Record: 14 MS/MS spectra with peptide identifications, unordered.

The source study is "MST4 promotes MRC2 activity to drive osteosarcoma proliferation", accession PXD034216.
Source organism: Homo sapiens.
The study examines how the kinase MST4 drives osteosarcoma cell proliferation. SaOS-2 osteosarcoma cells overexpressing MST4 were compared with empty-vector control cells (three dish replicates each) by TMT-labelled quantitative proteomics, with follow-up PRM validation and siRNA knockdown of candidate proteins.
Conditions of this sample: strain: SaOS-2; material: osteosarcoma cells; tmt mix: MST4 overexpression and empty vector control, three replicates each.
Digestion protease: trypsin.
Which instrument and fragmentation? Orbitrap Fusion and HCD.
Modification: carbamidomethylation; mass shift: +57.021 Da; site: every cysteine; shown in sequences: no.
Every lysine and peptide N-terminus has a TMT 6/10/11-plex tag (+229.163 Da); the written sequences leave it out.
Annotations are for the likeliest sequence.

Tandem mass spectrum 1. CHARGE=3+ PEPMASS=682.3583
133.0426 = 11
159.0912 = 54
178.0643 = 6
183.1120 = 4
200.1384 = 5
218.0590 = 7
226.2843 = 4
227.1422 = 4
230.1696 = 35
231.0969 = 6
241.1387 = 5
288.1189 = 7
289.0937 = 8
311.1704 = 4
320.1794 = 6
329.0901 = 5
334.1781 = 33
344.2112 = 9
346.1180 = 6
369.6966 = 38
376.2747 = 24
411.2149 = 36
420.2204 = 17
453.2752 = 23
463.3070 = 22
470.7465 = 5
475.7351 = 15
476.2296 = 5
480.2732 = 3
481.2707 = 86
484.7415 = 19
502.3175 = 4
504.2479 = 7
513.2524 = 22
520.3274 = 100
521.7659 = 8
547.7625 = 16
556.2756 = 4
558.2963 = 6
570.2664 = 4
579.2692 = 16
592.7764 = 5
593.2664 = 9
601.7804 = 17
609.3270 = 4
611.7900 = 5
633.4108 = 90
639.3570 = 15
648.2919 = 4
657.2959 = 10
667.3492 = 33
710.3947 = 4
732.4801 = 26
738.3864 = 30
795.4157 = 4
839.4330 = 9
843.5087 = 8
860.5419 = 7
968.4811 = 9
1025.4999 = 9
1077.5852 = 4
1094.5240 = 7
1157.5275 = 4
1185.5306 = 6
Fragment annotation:
* 133.0426 = imm(C(cam))
* 159.0912 = imm(W)
* 218.0590 = GC internal
* 230.1696 = intact tag
* 231.0969 = TE internal
* 241.1387 = b3++
* 288.1189 = TEG internal
* 289.0937 = CQ internal
* 334.1781 = b4++
* 344.2112 = b2
* 346.1180 = GCQ internal
* 369.6966 = b5++
* 376.2747 = y1
* 411.2149 = b6-H2O++
* 420.2204 = b6++
* 453.2752 = a3
* 463.3070 = y2
* 475.7351 = b7-H2O++
* 481.2707 = b3
* 484.7415 = b7++
* 502.3175 = y3-H2O
* 504.2479 = b8-H2O++
* 513.2524 = b8++
* 520.3274 = y3
* 593.2664 = b9++
* 633.4108 = y4
* 639.3570 = a4
* 648.2919 = b10-H2O++
* 657.2959 = b10++
* 667.3492 = b4
* 710.3947 = a5
* 732.4801 = y5
* 738.3864 = b5
* 839.4330 = b6
* 843.5087 = y6-NH3
* 860.5419 = y6
* 968.4811 = b7
* 1025.4999 = b8
* 1077.5852 = y8
* 1157.5275 = a9
* 1185.5306 = b9
Rank 1: GGHWATEGCQVLGSK
Chance of being right: 0.99
Matched intensity: 86%
Observed mass: 2044.053 Da

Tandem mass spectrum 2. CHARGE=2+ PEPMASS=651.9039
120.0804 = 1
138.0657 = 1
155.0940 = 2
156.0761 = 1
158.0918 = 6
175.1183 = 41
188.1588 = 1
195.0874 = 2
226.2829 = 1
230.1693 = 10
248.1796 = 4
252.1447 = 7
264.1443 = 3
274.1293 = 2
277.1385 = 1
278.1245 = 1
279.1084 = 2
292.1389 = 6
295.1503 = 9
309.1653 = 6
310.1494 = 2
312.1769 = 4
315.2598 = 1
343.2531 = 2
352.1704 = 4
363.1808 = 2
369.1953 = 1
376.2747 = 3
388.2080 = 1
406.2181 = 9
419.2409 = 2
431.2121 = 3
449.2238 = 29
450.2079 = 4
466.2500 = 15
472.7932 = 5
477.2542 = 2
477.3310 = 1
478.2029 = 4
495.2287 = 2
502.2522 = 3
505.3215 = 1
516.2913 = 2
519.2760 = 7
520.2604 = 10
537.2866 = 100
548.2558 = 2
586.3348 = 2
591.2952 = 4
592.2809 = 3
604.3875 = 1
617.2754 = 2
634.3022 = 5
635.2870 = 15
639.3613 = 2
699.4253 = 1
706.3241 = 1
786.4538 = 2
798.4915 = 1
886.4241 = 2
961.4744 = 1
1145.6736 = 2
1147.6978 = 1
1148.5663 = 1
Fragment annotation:
* 230.1693 = intact tag
* 315.2598 = a1
* 343.2531 = b1
* 376.2747 = y1
* 505.3215 = y2
* 586.3348 = b3
* 604.3875 = y3
* 699.4253 = b4
* 798.4915 = b5
Rank 1: LNEIVEK
Chance of being right: 0.90
Matched intensity: 6%
Observed mass: 1301.793 Da

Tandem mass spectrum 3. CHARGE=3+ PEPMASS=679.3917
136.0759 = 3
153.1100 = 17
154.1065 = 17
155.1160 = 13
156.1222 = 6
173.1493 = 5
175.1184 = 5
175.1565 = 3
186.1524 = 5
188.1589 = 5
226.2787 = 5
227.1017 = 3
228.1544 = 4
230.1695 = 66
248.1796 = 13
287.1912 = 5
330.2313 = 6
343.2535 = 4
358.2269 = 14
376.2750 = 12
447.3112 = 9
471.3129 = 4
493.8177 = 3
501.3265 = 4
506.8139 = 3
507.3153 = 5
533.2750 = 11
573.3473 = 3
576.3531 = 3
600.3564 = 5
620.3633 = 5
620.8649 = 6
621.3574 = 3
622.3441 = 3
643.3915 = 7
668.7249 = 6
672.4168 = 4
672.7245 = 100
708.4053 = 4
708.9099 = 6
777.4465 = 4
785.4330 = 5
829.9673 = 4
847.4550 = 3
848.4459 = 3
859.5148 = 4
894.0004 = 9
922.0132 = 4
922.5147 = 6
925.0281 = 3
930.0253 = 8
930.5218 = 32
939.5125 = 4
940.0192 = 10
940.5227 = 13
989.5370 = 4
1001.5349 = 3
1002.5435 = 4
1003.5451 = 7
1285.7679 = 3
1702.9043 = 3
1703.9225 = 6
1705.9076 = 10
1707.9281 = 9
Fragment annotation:
* 230.1695 = intact tag
* 343.2535 = b1
* 376.2750 = y1
* 507.3153 = y2
* 573.3473 = b3
* 847.4550 = y10++
Rank 1: LTENENKLEMK
Chance of being right: 0.90
Matched intensity: 16%
Observed mass: 2035.153 Da

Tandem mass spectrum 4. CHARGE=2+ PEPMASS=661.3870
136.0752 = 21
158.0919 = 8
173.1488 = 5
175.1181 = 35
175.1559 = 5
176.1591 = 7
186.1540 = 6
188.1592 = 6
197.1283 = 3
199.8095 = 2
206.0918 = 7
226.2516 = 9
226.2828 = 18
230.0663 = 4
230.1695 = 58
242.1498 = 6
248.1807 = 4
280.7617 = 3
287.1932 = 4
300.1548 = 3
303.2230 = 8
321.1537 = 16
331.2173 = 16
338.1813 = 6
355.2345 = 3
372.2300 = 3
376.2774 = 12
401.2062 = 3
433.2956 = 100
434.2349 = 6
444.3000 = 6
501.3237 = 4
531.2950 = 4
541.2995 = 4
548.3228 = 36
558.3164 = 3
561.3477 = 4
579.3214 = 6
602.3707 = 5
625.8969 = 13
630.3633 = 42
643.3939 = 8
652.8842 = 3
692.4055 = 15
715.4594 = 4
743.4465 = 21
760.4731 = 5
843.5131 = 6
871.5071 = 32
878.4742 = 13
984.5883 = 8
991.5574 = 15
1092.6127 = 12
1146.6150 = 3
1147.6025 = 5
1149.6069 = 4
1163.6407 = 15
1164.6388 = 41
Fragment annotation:
* 136.0752 = imm(Y)
* 158.0919 = y1-NH3
* 175.1181 = y1
* 230.1695 = intact tag
* 300.1548 = LGE internal
* 303.2230 = a1
* 321.1537 = y2-NH3
* 331.2173 = b1
* 338.1813 = y2
* 355.2345 = LQL internal
* 434.2349 = y3-NH3
* 444.3000 = b2
* 501.3237 = b3
* 579.3214 = y4
* 602.3707 = a4
* 630.3633 = b4
* 692.4055 = y5
* 743.4465 = b5
* 843.5131 = a6
* 871.5071 = b6
* 878.4742 = y7
* 984.5883 = b7
* 991.5574 = y8
Rank 1: TLGELQLYR
Chance of being right: 0.99
Matched intensity: 49%
Observed mass: 1320.759 Da

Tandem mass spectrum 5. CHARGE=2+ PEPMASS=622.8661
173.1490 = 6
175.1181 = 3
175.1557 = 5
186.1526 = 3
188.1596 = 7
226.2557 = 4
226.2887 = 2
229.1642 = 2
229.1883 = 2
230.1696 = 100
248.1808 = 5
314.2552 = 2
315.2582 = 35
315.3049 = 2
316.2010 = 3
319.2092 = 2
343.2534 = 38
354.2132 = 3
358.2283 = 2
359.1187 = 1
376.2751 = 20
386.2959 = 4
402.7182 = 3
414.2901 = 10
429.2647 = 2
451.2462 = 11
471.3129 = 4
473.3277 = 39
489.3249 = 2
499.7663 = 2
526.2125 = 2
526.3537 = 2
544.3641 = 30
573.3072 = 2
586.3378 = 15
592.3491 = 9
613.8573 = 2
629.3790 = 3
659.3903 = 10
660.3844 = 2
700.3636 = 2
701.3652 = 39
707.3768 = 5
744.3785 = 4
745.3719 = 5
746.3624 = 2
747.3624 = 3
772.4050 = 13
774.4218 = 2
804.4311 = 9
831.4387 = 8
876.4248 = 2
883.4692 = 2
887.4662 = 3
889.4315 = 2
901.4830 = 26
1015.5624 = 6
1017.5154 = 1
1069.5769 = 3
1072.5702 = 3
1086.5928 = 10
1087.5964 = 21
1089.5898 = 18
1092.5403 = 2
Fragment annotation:
* 230.1696 = intact tag
* 315.2582 = a1
* 343.2534 = b1
* 359.1187 = AGDD internal
* 376.2751 = y1
* 386.2959 = a2
* 414.2901 = b2
* 471.3129 = b3
* 473.3277 = y2
* 526.3537 = y3-H2O
* 544.3641 = y3
* 586.3378 = b4
* 613.8573 = parent-H2O++
* 659.3903 = y4
* 701.3652 = b5
* 772.4050 = b6
* 774.4218 = y5
* 831.4387 = y6
Rank 1: LAGDDAPK
Chance of being right: 0.99
Matched intensity: 63%
Observed mass: 1243.718 Da

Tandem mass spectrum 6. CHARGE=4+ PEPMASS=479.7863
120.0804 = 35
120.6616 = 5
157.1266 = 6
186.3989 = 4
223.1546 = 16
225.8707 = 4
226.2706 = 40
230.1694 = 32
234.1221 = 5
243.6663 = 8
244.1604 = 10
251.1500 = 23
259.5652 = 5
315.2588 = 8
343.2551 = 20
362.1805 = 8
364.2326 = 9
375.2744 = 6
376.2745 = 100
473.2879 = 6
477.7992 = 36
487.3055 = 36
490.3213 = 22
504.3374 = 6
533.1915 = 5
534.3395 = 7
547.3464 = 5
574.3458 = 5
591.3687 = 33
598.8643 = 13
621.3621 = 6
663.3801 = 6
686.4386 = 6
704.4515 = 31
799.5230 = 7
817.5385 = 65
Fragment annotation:
* 120.0804 = imm(F)
* 223.1546 = LH-CO internal
* 230.1694 = intact tag
* 244.1604 = y2-NH3++
* 251.1500 = LH internal
* 315.2588 = a1
* 343.2551 = b1
* 364.2326 = ILH internal
* 376.2745 = y1
* 477.7992 = b6++
* 487.3055 = y2-NH3
* 490.3213 = b2
* 504.3374 = y2
* 534.3395 = b7++
* 574.3458 = y3-NH3
* 591.3687 = b3
* 598.8643 = b8++
* 663.3801 = b9++
* 686.4386 = b4-H2O
* 704.4515 = b4
* 799.5230 = b5-H2O
* 817.5385 = b5
Rank 1: LFTILHLEESQK
Chance of being right: 0.99
Matched intensity: 83%
Observed mass: 1915.116 Da

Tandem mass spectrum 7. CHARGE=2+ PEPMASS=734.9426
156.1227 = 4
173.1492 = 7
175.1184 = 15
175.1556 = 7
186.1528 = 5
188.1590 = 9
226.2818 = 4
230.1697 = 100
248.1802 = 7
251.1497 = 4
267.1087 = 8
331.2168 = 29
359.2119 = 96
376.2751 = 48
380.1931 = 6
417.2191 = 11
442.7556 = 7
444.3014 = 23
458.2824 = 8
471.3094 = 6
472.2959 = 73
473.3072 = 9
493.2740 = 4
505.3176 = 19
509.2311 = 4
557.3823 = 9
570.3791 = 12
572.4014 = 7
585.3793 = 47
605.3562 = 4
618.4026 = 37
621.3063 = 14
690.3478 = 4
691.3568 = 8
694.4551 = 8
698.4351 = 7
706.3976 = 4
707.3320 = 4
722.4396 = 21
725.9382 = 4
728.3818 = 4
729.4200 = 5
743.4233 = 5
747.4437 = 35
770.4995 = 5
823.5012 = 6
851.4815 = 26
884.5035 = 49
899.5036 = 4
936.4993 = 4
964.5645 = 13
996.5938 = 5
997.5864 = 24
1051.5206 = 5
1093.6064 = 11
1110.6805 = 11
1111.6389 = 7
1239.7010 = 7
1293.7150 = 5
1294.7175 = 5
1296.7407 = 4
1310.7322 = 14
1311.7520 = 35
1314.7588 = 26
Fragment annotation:
* 230.1697 = intact tag
* 251.1497 = IH internal
* 267.1087 = HE internal
* 331.2168 = a1
* 359.2119 = b1
* 376.2751 = y1
* 380.1931 = IHE internal
* 442.7556 = y5++
* 444.3014 = a2
* 472.2959 = b2
* 493.2740 = IIHE internal
* 505.3176 = y2
* 509.2311 = HELE internal
* 557.3823 = a3
* 585.3793 = b3
* 618.4026 = y3
* 722.4396 = b4
* 725.9382 = parent-H2O++
* 747.4437 = y4
* 851.4815 = b5
* 884.5035 = y5
* 964.5645 = b6
* 997.5864 = y6
* 1093.6064 = b7
* 1110.6805 = y7
Rank 1: EIIHELEK
Chance of being right: 0.99
Matched intensity: 70%
Observed mass: 1467.871 Da

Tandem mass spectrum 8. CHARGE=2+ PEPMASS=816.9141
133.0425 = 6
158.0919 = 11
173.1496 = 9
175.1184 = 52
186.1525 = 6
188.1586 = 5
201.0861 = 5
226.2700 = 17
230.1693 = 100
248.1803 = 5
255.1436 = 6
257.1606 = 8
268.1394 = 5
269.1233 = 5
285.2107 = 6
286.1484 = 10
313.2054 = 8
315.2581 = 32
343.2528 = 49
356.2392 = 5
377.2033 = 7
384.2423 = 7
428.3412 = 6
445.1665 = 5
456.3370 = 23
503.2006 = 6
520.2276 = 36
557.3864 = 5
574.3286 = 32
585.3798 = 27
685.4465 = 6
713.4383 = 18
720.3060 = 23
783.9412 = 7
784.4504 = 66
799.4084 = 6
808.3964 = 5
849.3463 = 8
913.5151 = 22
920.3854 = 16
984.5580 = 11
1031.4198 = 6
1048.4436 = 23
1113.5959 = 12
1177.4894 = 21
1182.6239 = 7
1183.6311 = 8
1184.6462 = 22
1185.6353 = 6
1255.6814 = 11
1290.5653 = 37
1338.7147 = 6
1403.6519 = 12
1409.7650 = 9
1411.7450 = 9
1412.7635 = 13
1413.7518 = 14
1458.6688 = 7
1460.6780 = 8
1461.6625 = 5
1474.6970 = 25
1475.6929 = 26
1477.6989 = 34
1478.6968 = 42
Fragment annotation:
* 133.0425 = imm(C(cam))
* 158.0919 = y1-NH3
* 175.1184 = y1
* 201.0861 = AE internal
* 230.1693 = intact tag
* 286.1484 = y2-NH3
* 315.2581 = a1
* 343.2528 = b1
* 428.3412 = a2
* 456.3370 = b2
* 503.2006 = y4-NH3
* 520.2276 = y4
* 557.3864 = a3
* 585.3798 = b3
* 685.4465 = a4
* 713.4383 = b4
* 720.3060 = y6
* 808.3964 = parent-NH3++
* 849.3463 = y7
* 913.5151 = b6
* 920.3854 = y8
* 984.5580 = b7
* 1031.4198 = y9-NH3
* 1048.4436 = y9
* 1113.5959 = b8
* 1177.4894 = y10
* 1290.5653 = y11
Rank 1: LLEQAEAEGCQR
Chance of being right: 0.99
Matched intensity: 54%
Observed mass: 1631.814 Da

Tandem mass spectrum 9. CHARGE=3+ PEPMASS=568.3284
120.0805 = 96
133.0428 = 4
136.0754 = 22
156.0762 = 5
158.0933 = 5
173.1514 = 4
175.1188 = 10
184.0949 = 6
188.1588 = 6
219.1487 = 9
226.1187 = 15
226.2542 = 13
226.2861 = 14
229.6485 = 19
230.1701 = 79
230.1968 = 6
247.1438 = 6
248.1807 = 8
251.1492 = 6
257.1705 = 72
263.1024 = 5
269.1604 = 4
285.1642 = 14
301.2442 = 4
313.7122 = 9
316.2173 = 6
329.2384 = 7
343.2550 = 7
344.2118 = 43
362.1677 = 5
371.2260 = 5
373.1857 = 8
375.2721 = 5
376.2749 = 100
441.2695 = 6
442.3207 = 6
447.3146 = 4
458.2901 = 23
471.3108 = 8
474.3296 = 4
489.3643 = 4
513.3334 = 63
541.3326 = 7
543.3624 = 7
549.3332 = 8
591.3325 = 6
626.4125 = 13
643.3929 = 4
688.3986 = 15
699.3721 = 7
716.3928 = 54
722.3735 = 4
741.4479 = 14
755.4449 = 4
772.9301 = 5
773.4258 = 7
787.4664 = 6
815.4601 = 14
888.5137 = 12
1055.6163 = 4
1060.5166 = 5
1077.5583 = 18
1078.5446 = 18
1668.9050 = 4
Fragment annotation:
* 120.0805 = imm(F)
* 219.1487 = FV-CO internal
* 226.1187 = PQ internal
* 230.1701 = intact tag
* 247.1438 = FV internal
* 251.1492 = IH internal
* 257.1705 = y2++
* 263.1024 = FD internal
* 313.7122 = y3++
* 316.2173 = a1
* 344.2118 = b1
* 362.1677 = VFD internal
* 371.2260 = y4++
* 373.1857 = PQF internal
* 376.2749 = y1
* 441.2695 = b2
* 513.3334 = y2
* 541.3326 = a3
* 626.4125 = y3
* 688.3986 = a4
* 699.3721 = b4-NH3
* 716.3928 = b4
* 741.4479 = y4
* 787.4664 = a5
* 815.4601 = b5
* 888.5137 = y5
* 1077.5583 = b7
Rank 1: NPQFVFDIHK
Chance of being right: 0.99
Matched intensity: 71%
Observed mass: 1701.963 Da

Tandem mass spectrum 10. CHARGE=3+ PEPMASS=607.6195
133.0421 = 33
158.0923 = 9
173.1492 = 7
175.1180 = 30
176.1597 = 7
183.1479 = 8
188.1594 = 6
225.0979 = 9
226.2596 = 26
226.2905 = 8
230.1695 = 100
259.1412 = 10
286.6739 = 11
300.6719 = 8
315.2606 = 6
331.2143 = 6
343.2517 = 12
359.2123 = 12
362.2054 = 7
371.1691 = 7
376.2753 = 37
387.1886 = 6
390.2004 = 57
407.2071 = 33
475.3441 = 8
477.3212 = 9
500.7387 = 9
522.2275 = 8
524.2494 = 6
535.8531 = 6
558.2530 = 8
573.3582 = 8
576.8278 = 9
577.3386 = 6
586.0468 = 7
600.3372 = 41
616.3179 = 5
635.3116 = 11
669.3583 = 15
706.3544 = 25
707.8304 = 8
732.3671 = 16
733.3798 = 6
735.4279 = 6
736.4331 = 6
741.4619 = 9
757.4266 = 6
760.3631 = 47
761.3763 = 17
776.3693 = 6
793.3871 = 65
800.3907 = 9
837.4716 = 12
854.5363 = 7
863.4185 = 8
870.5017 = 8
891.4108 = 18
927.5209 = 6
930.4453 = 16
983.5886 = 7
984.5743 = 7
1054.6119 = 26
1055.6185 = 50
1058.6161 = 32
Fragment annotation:
* 133.0421 = imm(C(cam))
* 158.0923 = y1-NH3
* 175.1180 = y1
* 230.1695 = intact tag
* 259.1412 = y2-NH3
* 362.2054 = a1
* 387.1886 = SALD internal
* 390.2004 = b1
* 407.2071 = y3
* 558.2530 = b7++
* 600.3372 = b3
* 635.3116 = y5
* 706.3544 = y6
* 707.8304 = b10++
* 760.3631 = b4
* 793.3871 = y7
* 863.4185 = a5
* 891.4108 = b5
* 930.4453 = y8
Rank 1: CPLCMHSALDMTR
Chance of being right: 0.99
Matched intensity: 52%
Observed mass: 1819.837 Da

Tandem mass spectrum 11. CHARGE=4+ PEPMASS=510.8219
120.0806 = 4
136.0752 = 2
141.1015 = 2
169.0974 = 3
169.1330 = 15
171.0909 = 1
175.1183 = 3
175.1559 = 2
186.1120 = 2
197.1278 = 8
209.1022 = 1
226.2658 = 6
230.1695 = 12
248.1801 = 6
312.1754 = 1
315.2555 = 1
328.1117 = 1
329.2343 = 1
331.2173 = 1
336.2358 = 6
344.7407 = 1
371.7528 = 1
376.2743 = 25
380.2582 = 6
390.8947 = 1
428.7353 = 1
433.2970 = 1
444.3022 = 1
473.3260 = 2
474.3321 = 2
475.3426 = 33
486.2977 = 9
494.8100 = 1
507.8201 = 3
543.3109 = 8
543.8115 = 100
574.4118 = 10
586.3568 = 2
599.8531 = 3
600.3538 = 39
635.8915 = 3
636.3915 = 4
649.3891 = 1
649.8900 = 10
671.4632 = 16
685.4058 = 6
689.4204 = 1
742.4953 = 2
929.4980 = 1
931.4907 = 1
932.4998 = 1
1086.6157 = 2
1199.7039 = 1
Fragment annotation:
* 141.1015 = AP-CO internal
* 169.0974 = AP internal
* 169.1330 = PV-CO internal
* 197.1278 = PV internal
* 230.1695 = intact tag
* 328.1117 = PDD internal
* 331.2173 = b1
* 336.2358 = y4++
* 344.7407 = b2++
* 371.7528 = y5++
* 376.2743 = y1
* 380.2582 = b3++
* 475.3426 = y2
* 486.2977 = b5++
* 543.8115 = b6++
* 574.4118 = y3
* 600.3538 = b7++
* 649.8900 = b8++
* 671.4632 = y4
* 685.4058 = b9++
* 742.4953 = y5
* 1086.6157 = b6
* 1199.7039 = b7
Rank 1: TKAPDDLVAPVVK
Chance of being right: 0.99
Matched intensity: 82%
Observed mass: 2039.258 Da

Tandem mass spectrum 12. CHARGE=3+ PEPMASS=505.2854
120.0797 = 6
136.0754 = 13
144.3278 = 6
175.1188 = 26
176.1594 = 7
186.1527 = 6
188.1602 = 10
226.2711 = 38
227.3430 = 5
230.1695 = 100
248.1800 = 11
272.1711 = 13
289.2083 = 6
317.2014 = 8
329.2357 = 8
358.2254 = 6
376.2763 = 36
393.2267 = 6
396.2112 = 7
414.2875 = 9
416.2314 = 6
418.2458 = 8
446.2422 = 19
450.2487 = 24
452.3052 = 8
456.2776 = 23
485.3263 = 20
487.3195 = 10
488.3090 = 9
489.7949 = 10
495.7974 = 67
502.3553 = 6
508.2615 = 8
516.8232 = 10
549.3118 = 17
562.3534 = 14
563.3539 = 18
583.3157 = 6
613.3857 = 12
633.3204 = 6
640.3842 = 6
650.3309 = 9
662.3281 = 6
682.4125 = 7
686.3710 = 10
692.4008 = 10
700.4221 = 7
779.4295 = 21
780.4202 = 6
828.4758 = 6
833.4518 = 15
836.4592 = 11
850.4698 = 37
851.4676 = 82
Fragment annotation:
* 120.0797 = imm(F)
* 175.1188 = y1
* 230.1695 = intact tag
* 393.2267 = y3
* 414.2875 = b2
* 450.2487 = y4
* 485.3263 = b3
* 549.3118 = y5
* 613.3857 = b4
* 682.4125 = b5-H2O
* 686.3710 = y6
* 700.4221 = b5
* 828.4758 = b6
Rank 1: LAAQSQHVGFAR
Chance of being right: 0.99
Matched intensity: 29%
Observed mass: 1512.834 Da

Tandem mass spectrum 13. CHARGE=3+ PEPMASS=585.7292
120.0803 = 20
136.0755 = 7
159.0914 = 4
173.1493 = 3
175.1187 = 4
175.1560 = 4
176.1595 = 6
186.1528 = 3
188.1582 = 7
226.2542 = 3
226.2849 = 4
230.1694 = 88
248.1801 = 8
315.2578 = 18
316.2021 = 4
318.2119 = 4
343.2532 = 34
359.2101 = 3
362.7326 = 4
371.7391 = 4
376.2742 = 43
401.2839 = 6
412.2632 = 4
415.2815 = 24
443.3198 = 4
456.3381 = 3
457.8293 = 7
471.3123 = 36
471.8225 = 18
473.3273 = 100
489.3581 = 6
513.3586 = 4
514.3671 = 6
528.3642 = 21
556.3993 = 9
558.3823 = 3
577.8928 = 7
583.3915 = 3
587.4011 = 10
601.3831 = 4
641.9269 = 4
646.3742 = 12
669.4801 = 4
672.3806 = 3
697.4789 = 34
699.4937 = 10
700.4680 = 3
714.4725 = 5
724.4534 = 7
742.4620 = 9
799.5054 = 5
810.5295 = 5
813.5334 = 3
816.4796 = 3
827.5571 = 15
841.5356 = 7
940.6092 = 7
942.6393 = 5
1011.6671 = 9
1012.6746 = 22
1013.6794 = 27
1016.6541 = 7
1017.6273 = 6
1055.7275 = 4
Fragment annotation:
* 230.1694 = intact tag
* 376.2742 = y1
* 415.2815 = b3++
* 471.8225 = b4++
* 473.3273 = y2
* 528.3642 = b5++
* 577.8928 = b6++
* 601.3831 = y3
* 641.9269 = b7++
* 813.5334 = y5
* 942.6393 = b4
* 1055.7275 = b5
Rank 1: KLELLVQPK
Chance of being right: 0.98
Matched intensity: 42%
Observed mass: 1754.166 Da

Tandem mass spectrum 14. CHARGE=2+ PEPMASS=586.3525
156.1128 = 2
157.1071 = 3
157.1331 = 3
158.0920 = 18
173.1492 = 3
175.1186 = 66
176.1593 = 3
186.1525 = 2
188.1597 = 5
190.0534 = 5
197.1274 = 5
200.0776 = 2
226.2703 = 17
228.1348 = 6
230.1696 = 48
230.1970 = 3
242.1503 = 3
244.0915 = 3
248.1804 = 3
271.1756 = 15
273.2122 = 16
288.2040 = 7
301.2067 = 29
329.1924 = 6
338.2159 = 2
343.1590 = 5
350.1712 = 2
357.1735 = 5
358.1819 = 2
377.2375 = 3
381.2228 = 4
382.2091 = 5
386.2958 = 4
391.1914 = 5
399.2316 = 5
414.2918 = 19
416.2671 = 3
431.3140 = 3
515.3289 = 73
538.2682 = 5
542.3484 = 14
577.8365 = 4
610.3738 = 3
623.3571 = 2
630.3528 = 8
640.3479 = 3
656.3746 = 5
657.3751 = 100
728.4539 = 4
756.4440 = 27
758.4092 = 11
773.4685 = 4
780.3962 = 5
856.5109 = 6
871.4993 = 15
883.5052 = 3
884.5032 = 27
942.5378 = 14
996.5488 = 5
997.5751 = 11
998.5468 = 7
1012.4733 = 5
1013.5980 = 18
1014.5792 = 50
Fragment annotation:
* 157.1071 = y1-H2O
* 158.0920 = y1-NH3
* 175.1186 = y1
* 228.1348 = VQ internal
* 230.1696 = intact tag
* 242.1503 = LQ internal
* 244.0915 = QD internal
* 271.1756 = y2-NH3
* 273.2122 = a1
* 288.2040 = y2
* 301.2067 = b1
* 343.1590 = QDV internal
* 357.1735 = LQD internal
* 386.2958 = a2
* 399.2316 = y3-NH3
* 414.2918 = b2
* 515.3289 = y4
* 542.3484 = b3
* 577.8365 = parent-NH3++
* 630.3528 = y5
* 640.3479 = b4-NH3
* 657.3751 = b4
* 728.4539 = a5
* 756.4440 = b5
* 758.4092 = y6
* 856.5109 = a6
* 871.4993 = y7
* 884.5032 = b6
Rank 1: ALQDVQIR
Chance of being right: 0.99
Matched intensity: 70%
Observed mass: 1170.690 Da